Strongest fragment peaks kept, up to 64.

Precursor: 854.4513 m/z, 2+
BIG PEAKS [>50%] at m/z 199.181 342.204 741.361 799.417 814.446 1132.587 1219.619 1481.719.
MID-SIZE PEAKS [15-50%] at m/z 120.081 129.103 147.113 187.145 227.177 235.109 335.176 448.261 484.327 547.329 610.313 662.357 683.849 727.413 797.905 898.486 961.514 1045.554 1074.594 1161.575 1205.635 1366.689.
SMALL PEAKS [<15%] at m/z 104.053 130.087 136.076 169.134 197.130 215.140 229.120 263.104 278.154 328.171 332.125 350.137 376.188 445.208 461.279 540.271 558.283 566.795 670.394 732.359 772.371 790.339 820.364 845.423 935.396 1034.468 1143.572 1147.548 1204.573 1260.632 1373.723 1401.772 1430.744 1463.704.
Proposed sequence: IIDFSSFVHDVLGMK [near certain]
PTMs: none; Chemical formula: C79H122N18O22S; Precursor error: +10.5 ppm; Matched intensity: 71%; Backbone bonds with an ion: 14 of 14; From protein: Iron-sulfur cluster-binding protein (DVU_3033, Q726S3); Observed mass: 1706.888 Da; Order taken from the database: none
Peak annotations: 147.113: y_1 +K, 278.154: y_2 +M, 335.176: y_3 +G, 448.261: y_4 +L, 547.329: y_5 +V, 662.357: y_6 +D, 799.417: y_7 +H, 898.486: y_8 +V, 1045.554: y_9 +F, 1132.587: y_10 +S, 566.795: y_10^2, 1219.619: y_11 +S, 610.313: y_11^2, 1366.689: y_12 +F, 683.849: y_12^2, 1481.719: y_13 +D, 741.361: y_13^2, 797.905: y_14^2 +I, 227.177: b_2 +II, 342.204: b_3 +D, 1260.632: b_11, 1373.723: b_12 +L, 1430.744: b_13 +G, 129.103: y_1-H2O, 130.087: y_1-NH3, 1463.704: y_13-H2O, 732.359: y_13-H2O^2, 199.181: a_2, 229.120: internal-ID, 235.109: internal-FS, 263.104: internal-DF, 332.125: internal-DFS-H2O, 350.137: internal-DFS, 376.188: internal-IDF, 104.053: imm. M, 120.081: imm. F

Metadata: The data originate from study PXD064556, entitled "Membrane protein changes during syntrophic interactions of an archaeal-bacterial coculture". Species in the dataset: Nitratidesulfovibrio vulgaris str. Hildenborough and Methanococcus maripaludis S2. Experimental condition: material: whole cells; medium: CCMA medium, anaerobic, 37 °C; time: stationary phase. Protease: trypsin. The peptide ions were fragmented by HCD; the mass spectrometer was Orbitrap Exploris 480.